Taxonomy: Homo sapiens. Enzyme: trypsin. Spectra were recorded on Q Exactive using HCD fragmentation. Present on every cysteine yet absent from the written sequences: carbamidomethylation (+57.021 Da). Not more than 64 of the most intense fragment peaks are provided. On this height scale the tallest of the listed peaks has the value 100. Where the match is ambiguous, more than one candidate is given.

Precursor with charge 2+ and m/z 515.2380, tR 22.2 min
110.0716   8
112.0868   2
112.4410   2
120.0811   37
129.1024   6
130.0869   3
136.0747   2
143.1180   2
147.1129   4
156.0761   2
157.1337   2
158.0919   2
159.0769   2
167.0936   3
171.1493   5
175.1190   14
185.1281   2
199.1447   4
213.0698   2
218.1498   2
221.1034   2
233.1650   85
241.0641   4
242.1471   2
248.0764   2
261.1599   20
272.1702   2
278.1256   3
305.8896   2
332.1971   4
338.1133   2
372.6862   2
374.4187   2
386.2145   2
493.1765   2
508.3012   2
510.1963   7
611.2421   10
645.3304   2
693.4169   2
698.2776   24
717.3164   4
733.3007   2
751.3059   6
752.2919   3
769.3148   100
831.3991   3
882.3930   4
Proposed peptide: FIASTGM[Dioxidation]DR
Certainty: strong
Alternatives: none found
Chemical formula: C42H68N12O16S
Calculated monoisotopic mass: 1028.4597 Da
Error: +1.7 ppm
Share of listed intensity explained: 79%
Bonds covered: 6 of 8
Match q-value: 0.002
Neutral mass: 1028.461 Da
Residues whose order the peaks leave open: G6-D8
Fragment matches: 769.3148: y7; 233.1650: a2; 120.0811: imm. F; 698.2776: y6; 261.1599: b2; 175.1190: y1; 611.2421: y5; 510.1963: y4; 751.3059: y7-H2O; 882.3930: y8; 332.1971: b3; 752.2919: y7-NH3; 185.1281: internal-IA; 157.1337: internal-IA-CO; 159.0769: internal-AS; 158.0919: y1-NH3; 493.1765: y4-NH3; 112.0868: imm. R-NH3